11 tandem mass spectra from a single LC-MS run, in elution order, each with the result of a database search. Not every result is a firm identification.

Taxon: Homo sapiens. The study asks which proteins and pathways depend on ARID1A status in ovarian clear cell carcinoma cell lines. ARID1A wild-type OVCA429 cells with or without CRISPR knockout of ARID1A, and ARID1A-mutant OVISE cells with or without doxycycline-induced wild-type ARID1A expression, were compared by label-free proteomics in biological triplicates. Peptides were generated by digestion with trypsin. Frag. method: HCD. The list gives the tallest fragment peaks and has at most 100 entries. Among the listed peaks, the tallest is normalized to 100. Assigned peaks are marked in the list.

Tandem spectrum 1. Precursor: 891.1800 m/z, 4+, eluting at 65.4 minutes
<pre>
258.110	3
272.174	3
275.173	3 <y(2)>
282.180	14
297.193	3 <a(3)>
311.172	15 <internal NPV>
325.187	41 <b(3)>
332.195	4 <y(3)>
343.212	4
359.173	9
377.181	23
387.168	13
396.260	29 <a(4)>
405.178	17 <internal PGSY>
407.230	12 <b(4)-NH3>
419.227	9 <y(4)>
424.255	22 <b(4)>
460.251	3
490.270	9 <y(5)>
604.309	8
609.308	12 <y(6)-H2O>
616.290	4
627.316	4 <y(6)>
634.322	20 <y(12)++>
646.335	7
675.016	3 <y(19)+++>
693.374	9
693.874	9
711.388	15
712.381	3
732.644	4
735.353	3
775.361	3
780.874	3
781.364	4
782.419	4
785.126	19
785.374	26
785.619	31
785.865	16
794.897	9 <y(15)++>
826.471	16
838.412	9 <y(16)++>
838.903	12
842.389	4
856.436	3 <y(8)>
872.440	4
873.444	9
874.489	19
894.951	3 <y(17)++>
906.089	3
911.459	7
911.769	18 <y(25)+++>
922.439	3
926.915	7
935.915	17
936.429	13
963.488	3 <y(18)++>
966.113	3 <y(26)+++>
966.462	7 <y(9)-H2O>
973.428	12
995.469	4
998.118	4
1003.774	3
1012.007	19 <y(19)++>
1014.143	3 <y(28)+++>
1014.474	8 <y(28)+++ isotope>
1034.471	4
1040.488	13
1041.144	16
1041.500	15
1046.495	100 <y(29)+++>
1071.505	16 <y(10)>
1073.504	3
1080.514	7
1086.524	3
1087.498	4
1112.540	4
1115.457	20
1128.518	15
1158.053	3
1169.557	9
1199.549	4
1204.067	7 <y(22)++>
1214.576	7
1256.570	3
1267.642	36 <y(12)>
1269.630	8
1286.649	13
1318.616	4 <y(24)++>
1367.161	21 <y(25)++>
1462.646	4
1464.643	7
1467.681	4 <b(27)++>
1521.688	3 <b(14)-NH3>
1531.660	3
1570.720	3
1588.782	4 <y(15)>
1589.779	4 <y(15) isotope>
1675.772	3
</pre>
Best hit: LNPVPGSYPTQSC[+57.0215]HPHLSPSHPVSQTQHASGQK via the M+1 peak
Probability: 85%
Runners-up: none of these, probability 15%

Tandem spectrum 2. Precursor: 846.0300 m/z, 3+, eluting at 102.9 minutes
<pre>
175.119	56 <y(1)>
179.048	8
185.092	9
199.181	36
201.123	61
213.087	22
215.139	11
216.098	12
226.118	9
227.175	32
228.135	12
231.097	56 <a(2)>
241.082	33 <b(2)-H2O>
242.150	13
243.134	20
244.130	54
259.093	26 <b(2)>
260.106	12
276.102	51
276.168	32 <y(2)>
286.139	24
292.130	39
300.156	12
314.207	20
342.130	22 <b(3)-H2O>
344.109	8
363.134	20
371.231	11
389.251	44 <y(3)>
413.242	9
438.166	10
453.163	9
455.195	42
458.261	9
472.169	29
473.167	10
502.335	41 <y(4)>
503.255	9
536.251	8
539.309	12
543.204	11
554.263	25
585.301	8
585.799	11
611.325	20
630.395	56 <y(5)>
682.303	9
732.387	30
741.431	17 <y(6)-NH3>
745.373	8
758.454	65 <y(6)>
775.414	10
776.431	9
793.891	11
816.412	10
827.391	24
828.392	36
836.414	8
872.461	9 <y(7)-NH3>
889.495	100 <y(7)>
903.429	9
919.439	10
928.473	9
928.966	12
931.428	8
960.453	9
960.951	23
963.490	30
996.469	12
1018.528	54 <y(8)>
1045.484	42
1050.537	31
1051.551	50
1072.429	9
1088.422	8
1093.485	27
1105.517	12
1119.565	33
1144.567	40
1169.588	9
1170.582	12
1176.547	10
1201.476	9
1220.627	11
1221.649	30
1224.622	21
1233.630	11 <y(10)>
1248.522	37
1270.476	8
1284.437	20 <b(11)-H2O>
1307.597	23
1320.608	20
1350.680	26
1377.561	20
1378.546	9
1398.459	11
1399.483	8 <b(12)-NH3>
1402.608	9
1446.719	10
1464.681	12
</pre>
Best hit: EETEENSHC[+57.0215]DANTEMQQILTR via the M+1 peak
Probability: 85%
Runners-up: none of these, probability 15%

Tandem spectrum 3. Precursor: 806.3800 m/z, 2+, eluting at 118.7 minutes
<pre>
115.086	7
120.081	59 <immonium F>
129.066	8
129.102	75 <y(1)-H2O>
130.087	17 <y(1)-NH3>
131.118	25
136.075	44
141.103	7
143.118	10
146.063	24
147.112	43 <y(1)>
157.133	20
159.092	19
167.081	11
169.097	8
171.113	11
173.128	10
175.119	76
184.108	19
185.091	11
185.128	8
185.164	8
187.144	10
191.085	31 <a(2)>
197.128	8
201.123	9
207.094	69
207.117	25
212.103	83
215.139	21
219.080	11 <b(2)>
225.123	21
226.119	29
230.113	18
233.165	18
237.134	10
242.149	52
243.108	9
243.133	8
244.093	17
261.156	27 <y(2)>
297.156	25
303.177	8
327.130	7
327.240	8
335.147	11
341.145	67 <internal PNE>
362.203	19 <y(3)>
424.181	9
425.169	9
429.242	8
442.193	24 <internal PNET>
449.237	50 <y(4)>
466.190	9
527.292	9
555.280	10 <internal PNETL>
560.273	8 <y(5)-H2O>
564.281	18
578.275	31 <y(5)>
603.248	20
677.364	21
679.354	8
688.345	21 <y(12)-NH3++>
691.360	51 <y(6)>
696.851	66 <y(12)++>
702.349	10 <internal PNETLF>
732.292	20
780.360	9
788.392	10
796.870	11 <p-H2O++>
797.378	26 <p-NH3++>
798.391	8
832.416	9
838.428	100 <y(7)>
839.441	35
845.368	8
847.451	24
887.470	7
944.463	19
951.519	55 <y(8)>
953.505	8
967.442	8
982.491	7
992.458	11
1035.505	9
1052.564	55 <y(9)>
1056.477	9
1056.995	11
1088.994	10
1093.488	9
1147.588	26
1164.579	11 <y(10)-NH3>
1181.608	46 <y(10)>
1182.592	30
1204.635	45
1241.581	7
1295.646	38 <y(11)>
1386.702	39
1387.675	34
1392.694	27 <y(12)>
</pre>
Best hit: MSPNETLFLESTNK via the M+1 peak
Probability: 90%

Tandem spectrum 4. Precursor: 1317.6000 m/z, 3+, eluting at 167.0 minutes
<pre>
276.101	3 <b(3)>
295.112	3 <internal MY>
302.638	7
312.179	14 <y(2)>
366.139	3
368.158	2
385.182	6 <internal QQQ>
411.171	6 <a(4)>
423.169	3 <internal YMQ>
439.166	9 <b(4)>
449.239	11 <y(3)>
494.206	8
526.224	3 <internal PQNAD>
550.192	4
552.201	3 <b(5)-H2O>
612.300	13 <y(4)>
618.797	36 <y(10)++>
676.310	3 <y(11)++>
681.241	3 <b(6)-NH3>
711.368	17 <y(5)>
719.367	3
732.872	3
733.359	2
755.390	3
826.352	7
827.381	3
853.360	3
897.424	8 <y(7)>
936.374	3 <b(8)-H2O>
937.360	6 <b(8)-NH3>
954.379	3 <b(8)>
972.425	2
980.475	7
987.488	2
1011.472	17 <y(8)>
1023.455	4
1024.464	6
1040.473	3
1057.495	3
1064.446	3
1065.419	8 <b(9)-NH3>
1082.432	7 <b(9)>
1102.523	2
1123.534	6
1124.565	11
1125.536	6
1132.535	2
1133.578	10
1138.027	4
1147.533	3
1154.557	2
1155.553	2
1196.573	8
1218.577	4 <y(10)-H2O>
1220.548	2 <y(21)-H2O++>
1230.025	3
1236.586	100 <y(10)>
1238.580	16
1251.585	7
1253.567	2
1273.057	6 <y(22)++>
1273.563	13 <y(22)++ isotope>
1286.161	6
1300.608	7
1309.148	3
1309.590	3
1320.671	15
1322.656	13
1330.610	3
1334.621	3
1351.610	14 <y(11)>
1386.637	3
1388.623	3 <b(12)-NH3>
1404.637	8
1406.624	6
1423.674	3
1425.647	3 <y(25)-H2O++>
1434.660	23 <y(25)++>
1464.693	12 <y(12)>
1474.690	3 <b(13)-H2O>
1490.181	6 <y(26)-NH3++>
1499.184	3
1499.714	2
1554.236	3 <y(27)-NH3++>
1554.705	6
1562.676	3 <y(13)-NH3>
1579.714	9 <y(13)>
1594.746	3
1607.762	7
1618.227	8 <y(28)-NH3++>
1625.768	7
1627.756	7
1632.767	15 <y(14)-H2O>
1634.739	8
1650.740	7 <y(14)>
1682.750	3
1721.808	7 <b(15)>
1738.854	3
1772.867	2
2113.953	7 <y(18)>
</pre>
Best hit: GSMYMQQQQPLLSTQDFNMAADIDPQNADVYHHR via the M+1 peak
Probability: 85%
Runners-up: none of these, probability 15%

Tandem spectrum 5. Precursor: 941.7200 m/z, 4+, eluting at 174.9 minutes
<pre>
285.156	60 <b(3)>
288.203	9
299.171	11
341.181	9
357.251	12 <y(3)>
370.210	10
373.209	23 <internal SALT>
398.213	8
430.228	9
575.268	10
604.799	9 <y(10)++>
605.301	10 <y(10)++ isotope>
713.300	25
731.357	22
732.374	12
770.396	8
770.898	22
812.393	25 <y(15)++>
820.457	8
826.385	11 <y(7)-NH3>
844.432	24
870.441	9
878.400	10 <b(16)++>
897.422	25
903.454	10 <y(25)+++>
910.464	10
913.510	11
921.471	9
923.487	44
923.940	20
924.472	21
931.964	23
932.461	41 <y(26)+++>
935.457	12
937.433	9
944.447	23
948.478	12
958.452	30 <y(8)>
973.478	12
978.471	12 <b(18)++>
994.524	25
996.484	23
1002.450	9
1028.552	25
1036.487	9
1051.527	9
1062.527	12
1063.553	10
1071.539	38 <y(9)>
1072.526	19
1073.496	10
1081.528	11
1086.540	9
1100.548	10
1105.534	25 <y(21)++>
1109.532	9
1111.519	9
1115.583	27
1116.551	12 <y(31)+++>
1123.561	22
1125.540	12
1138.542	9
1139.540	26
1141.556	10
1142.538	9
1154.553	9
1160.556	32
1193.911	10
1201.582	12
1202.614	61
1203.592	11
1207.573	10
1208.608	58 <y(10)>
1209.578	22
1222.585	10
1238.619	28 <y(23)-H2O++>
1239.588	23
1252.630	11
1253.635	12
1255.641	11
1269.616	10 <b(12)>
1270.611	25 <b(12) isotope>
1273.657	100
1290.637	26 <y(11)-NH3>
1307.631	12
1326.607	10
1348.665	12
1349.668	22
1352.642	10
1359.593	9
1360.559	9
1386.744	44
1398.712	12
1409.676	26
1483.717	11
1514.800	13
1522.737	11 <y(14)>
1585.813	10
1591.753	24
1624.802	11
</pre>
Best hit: ANVMSSQLHSLTHFSDISALTGGTVHLDEDQNPIK via the M+1 peak
Probability: 90%

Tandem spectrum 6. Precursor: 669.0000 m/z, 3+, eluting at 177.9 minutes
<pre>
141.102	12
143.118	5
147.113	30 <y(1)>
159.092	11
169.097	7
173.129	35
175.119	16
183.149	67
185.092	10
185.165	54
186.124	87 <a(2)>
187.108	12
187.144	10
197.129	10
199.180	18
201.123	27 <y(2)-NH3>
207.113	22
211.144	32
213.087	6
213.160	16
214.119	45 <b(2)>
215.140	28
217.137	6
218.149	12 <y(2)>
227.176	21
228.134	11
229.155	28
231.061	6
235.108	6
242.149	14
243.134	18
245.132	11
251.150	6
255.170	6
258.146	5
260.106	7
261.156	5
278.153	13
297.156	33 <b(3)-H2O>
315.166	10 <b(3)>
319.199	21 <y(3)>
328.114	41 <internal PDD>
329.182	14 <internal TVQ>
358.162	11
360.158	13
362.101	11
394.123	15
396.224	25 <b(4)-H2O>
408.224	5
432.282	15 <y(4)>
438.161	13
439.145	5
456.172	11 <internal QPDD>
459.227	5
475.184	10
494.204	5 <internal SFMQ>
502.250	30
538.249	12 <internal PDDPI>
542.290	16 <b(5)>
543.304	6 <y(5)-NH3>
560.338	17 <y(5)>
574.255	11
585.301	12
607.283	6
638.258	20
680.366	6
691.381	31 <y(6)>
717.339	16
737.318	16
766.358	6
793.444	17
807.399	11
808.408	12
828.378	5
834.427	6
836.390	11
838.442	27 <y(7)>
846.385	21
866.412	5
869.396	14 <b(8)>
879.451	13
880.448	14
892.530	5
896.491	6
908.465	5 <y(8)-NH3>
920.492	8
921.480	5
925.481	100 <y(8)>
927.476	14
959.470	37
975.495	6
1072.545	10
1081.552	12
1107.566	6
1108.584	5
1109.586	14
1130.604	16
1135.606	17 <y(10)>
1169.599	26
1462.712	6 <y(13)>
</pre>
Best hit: NVTVQPDDPISFMQLTAK via the M+1 peak
Probability: 90%

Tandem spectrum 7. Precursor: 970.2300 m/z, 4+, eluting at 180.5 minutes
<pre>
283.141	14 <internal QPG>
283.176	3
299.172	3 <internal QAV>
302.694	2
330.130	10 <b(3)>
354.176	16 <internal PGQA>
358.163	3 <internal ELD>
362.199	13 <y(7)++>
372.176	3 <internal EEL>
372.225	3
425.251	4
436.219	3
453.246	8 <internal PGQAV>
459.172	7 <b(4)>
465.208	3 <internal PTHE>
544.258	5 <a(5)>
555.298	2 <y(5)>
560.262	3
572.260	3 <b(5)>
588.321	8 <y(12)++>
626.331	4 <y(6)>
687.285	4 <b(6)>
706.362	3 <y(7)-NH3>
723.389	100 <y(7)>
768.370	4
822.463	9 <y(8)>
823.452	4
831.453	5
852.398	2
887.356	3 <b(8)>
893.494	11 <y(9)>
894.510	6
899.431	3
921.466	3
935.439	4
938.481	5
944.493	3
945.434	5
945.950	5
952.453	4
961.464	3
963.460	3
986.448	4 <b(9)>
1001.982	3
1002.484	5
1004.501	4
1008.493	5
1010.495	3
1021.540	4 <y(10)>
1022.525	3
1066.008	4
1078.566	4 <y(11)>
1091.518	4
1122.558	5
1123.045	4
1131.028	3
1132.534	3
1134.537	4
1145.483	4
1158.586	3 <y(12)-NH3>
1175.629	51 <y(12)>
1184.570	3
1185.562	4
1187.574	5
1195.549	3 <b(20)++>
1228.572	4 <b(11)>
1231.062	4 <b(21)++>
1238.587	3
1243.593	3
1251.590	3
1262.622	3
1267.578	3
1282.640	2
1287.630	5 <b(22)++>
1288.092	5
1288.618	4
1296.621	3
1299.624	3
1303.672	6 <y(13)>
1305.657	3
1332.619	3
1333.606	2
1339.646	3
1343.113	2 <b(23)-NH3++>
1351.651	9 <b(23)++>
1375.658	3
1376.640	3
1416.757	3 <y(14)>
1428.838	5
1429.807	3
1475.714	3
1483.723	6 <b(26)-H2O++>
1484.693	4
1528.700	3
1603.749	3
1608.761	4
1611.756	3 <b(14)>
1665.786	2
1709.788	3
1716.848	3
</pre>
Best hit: AEEELDAEVLEVFHPTHEWQALQPGQAVPAGSHVR via the M+1 peak
Probability: 90%

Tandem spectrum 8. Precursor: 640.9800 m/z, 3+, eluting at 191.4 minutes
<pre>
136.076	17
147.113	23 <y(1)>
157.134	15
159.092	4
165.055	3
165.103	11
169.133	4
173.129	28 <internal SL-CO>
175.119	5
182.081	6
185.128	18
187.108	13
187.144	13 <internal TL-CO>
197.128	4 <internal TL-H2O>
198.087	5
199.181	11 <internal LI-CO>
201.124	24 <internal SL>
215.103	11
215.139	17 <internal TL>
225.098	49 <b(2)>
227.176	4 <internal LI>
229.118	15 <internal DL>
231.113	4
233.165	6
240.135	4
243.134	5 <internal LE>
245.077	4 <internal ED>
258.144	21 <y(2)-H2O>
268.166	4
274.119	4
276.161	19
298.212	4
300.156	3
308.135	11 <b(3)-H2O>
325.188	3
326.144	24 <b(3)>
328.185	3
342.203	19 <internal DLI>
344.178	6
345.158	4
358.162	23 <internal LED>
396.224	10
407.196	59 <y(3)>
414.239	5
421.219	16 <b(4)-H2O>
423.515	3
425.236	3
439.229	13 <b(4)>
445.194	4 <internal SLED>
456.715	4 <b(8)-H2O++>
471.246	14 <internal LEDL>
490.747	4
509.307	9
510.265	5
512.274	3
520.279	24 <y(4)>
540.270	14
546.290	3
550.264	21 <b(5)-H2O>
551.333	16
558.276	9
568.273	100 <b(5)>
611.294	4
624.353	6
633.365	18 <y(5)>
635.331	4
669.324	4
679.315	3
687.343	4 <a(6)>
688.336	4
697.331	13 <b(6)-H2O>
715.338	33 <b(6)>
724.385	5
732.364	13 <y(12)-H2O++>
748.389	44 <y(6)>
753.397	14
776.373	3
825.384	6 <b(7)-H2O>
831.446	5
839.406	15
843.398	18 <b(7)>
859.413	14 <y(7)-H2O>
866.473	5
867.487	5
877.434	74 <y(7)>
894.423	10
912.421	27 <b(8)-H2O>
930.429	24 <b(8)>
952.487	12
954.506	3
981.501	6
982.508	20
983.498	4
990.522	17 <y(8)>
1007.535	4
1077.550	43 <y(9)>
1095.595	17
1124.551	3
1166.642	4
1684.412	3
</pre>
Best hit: SHTLEFQSLEDLIMEK via the M+1 peak
Probability: 90%

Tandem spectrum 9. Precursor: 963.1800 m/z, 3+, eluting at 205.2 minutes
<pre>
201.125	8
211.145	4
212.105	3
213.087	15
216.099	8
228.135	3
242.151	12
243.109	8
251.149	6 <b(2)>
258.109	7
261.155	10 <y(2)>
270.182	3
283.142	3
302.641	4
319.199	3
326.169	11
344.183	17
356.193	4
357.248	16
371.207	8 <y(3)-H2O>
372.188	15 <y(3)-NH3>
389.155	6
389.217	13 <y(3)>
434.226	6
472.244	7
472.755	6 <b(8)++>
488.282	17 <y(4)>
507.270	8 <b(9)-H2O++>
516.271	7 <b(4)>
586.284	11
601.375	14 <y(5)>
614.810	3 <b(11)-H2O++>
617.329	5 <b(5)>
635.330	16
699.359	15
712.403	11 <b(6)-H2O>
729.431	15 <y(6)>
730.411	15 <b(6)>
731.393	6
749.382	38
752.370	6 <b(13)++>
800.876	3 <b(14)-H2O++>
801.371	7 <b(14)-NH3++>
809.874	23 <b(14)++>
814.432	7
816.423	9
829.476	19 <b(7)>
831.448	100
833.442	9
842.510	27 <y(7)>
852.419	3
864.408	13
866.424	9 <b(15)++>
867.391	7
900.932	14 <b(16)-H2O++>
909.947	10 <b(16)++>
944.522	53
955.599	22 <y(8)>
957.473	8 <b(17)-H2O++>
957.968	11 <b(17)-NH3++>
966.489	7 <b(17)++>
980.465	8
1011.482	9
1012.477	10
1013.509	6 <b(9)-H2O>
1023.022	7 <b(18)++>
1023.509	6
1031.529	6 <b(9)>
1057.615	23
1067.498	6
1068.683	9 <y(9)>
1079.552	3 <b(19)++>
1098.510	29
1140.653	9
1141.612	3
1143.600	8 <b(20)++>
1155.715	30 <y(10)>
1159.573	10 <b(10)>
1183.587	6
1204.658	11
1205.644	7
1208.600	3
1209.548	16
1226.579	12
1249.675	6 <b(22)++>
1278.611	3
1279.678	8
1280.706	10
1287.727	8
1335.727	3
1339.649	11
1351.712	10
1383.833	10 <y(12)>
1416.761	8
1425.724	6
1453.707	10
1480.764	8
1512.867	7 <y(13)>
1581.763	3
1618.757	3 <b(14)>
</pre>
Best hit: HIQHTLVDSQSQEDISLLLQLVQNK via the M+1 peak
Probability: 90%

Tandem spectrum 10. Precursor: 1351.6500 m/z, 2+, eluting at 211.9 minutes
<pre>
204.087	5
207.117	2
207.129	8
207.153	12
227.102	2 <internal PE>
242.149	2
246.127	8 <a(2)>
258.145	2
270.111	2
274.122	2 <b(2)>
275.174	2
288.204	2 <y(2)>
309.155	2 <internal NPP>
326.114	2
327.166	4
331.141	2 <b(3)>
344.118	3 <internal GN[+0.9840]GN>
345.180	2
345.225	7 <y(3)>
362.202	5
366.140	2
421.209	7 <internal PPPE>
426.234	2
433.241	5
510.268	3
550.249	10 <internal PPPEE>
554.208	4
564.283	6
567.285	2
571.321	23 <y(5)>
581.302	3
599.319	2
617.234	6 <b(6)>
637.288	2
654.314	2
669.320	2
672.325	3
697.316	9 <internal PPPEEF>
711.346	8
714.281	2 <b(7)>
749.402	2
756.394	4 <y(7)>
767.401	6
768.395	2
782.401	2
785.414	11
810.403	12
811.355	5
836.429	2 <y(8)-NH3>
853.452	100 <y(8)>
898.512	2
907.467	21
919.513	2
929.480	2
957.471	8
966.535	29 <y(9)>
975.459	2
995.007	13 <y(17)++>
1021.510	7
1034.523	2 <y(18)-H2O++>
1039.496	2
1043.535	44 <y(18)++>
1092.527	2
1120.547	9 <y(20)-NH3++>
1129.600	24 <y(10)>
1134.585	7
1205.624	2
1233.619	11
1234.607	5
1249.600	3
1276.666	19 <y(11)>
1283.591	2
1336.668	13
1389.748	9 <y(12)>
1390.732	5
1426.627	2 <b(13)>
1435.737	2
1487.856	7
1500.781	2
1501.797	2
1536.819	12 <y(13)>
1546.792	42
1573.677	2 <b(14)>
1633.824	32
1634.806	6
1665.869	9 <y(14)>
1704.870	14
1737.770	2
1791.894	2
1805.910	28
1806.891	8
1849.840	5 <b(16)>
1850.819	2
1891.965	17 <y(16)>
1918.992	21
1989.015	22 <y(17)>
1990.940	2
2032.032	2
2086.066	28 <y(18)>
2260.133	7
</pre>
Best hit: C[+57.0215]LGN[+0.9840]GNPPPEEFLFYLPGQPEGIR
Probability: 80%
Runners-up: C[+57.0215]LGNGN[+0.9840]PPPEEFLFYLPGQPEGIR, probability 15%
Localization is not certain.

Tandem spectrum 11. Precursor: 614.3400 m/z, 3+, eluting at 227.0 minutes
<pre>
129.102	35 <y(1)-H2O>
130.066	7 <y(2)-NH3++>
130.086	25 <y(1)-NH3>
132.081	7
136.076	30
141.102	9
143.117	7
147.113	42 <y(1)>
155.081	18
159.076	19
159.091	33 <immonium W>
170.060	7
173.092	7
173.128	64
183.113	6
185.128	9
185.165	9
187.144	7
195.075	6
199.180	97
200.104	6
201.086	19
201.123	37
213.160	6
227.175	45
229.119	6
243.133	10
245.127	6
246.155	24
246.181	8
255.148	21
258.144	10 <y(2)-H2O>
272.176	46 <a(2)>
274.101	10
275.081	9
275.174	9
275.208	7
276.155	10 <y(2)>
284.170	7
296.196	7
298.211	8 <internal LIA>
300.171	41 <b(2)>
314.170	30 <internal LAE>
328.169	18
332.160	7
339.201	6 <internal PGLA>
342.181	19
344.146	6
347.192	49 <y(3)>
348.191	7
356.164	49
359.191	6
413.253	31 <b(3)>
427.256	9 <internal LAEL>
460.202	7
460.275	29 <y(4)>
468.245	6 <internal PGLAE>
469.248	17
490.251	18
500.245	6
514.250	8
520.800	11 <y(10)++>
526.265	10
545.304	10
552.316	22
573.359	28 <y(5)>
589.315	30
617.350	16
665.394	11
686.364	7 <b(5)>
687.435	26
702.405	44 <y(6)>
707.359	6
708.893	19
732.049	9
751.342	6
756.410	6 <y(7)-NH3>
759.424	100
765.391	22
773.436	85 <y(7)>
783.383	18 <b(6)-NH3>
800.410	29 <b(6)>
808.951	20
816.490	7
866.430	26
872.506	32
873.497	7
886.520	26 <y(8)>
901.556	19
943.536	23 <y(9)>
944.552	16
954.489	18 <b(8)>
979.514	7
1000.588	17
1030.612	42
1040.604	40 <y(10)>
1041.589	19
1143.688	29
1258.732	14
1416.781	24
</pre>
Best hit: WLLLC[+57.0215]NPGLAELIAEK via the M+1 peak
Probability: 90%